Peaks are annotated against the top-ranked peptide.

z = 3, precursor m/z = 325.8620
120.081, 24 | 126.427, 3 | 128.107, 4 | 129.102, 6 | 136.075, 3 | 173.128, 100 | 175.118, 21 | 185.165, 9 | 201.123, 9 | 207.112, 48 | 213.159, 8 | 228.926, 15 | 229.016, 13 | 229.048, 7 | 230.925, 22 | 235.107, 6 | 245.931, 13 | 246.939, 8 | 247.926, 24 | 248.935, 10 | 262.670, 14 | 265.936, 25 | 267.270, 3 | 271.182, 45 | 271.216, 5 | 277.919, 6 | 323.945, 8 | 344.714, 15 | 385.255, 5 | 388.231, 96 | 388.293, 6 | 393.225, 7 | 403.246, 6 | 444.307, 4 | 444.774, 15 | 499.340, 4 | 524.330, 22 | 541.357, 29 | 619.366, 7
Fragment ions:
immonium F	120.081
a2	173.128
y1	175.118
b2	201.123
internal-SF-28	207.112
internal-SF	235.107
y4-17^2+	262.670
y4^2+	271.182
y5^2+	344.714
y6^2+	388.231
y3	444.307
y7^2+	444.774
y4-17	524.330
y4	541.357
Matches: {"SLSFPIRR": "secure, 99%"}
Matched intensity: 66% | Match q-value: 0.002 | Neutral mass: 974.564 Da | Termini: one end was not made by the enzyme

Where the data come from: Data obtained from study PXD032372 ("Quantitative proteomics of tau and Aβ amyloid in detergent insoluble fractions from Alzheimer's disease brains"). Organism: Homo sapiens. The sample: material: frontal cortex; clinical group: Alzheimer's disease. Digestion: trypsin. Instrument used: Orbitrap Eclipse. Fragmentation used: HCD.